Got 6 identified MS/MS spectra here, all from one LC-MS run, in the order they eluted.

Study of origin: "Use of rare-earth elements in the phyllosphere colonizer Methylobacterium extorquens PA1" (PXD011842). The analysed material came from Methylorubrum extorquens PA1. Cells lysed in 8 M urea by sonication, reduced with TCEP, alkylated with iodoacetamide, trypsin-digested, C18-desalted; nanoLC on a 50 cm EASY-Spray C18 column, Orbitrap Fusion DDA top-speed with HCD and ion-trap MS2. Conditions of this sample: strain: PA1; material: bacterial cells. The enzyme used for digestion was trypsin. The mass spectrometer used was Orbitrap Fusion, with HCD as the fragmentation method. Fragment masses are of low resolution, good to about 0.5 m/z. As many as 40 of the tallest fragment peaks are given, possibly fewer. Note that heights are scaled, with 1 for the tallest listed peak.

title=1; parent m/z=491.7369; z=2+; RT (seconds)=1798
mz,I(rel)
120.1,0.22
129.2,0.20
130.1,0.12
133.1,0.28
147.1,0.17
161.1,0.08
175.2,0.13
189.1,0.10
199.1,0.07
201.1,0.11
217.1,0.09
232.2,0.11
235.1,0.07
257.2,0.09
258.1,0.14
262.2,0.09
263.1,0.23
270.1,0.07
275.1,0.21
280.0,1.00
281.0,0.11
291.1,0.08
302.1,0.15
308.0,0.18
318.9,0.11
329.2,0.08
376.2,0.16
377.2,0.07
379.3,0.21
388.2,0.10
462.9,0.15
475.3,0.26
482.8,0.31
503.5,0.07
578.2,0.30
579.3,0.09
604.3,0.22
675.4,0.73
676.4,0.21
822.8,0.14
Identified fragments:
120.1	immonium F
129.2	y1-H2O
133.1	a1
147.1	y1
257.2	y2-H2O
258.1	y2-NH3
275.1	y2
280.0	a2
308.0	b2
329.2	y6-H2O++
379.3	b3
388.2	y3
475.3	y4
482.8	prec-H2O++
604.3	y5
675.4	y6
676.4	y6 13C
Assignment: C(cam)FAESLQK, 0.99
Share of listed intensity explained: 63%
Cleavages seen: 6 of 7
Residues whose order the peaks leave open: C1-F2

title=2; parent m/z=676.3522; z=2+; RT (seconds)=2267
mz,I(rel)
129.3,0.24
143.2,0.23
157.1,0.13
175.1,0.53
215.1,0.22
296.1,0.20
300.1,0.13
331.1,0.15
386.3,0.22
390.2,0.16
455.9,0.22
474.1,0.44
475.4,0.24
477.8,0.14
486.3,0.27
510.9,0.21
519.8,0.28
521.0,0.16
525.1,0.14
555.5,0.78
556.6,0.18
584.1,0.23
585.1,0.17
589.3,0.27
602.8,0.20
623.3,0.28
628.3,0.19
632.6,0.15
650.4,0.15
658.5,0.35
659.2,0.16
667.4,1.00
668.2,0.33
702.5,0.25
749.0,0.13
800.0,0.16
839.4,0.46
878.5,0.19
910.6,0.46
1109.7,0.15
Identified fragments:
157.1	y1-H2O
175.1	y1
215.1	a2
296.1	b3-H2O
386.3	y3-NH3
455.9	y8++
474.1	y4
475.4	b9++
519.8	y9++
555.5	y10++
589.3	y5
650.4	b6
667.4	prec-H2O++
702.5	y6
839.4	y7
878.5	b8
910.6	y8
1109.7	y10
Assignment: EIAQAHLDAIDR, 0.99
Share of listed intensity explained: 59%
Cleavages seen: 9 of 11
Residues whose order the peaks leave open: E1-I2, I10-D11

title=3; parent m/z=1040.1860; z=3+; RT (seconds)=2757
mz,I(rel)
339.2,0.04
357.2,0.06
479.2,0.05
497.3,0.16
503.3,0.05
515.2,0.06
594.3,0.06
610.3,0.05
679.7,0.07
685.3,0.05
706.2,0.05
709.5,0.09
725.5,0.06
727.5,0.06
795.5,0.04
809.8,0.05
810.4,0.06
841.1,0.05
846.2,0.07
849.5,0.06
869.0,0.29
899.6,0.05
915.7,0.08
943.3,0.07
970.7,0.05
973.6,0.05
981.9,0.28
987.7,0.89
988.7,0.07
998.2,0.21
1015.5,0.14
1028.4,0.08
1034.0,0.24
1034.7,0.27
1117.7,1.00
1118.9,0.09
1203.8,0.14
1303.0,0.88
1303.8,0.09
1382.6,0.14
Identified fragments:
339.2	b4-H2O
357.2	b4
497.3	b6-H2O
503.3	y5
515.2	b6
685.3	a8
849.5	y18++
869.0	y28+++
987.7	y32+++
998.2	y21++
1015.5	y11
1034.0	y22++
1117.7	y24++
1203.8	y26++
1303.0	y28++
Assignment: GTPTGTPTGDPAAPEARPVASTAPAASADVAASR, 0.90
Share of listed intensity explained: 67%
Cleavages seen: 10 of 33
Residues whose order the peaks leave open: G1-T2, P3-T4, G5-T6, P7-T8, G9-D10, P11-A12, P14-A16, R17-A23, P24-D29, V30-R34

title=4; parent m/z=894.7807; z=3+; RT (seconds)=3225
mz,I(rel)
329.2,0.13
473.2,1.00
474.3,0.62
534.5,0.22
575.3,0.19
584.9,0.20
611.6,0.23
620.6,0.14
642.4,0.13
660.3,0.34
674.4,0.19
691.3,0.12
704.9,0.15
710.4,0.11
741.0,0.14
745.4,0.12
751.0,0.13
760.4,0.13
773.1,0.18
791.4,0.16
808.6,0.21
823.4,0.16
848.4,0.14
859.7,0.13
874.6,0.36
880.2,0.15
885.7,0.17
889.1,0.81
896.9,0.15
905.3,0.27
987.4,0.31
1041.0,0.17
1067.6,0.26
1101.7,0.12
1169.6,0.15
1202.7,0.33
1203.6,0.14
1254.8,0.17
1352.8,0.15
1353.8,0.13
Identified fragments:
329.2	b3
534.5	b9++
584.9	b10++
620.6	b11++
674.4	y6
710.4	b6
741.0	b13++
745.4	y7
791.4	b14++
808.6	y15++
823.4	b7
848.4	b15++
874.6	y8
889.1	prec-H2O+++
905.3	b16++
987.4	y9 or y18++
1041.0	b19++
1067.6	b9
1101.7	y10
1169.6	b21++
1202.7	y11
1203.6	y11 13C
1254.8	b23++
1352.8	b12
1353.8	b12 13C
Assignment: ATREHDIEDTALKTNLEAAEEVAR, 0.99
Share of listed intensity explained: 58%
Cleavages seen: 16 of 23
Residues whose order the peaks leave open: A1-R3, E4-D6, E8-D9, V22-A23

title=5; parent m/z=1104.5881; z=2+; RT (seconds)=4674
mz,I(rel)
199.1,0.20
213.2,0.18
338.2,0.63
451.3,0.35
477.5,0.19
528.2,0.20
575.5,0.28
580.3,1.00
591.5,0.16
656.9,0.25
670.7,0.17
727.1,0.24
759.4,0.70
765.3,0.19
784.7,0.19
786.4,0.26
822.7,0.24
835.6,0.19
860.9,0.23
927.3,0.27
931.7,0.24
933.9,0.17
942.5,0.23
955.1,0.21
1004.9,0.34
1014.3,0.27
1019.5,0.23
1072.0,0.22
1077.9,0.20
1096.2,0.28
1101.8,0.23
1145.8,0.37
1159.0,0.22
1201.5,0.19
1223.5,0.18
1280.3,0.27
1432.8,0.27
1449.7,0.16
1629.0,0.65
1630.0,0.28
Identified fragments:
338.2	b3
451.3	b4
580.3	b5
759.4	y7
835.6	a8
927.3	y17-H2O++
942.5	y9-NH3
1004.9	y18++
1145.8	y10
1432.8	y13
1449.7	b13
1629.0	y15
1630.0	y15 13C
Assignment: LSHLEPVSTVWSLPGISTER, 0.90
Share of listed intensity explained: 48%
Cleavages seen: 7 of 19
Residues whose order the peaks leave open: L1-S2, P6-V7, S8-V10, W11-L13, P14-R20

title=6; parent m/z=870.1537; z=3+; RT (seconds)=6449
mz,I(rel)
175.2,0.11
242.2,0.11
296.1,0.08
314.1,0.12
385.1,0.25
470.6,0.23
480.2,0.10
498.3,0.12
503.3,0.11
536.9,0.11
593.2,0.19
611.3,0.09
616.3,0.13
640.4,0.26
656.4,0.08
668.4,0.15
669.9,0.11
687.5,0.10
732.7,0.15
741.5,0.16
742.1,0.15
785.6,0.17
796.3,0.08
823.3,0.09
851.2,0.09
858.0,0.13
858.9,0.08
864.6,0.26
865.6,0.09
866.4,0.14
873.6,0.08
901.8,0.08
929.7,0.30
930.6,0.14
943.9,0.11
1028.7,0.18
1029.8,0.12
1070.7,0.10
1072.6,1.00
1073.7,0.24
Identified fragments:
175.2	y1
242.2	b2
503.3	y4
616.3	y5
687.5	y6
732.7	b15-H2O++
741.5	b15++
929.7	y9
930.6	y9 13C
1028.7	y10
1029.8	y10 13C
1070.7	b11
Assignment: QLGVTSQDIAGILNAVVGGQAITQVR, 0.90
Share of listed intensity explained: 27%
Cleavages seen: 9 of 25
Residues whose order the peaks leave open: Q1-L2, G3-G11, I12-A15, G18-Q20, T23-V25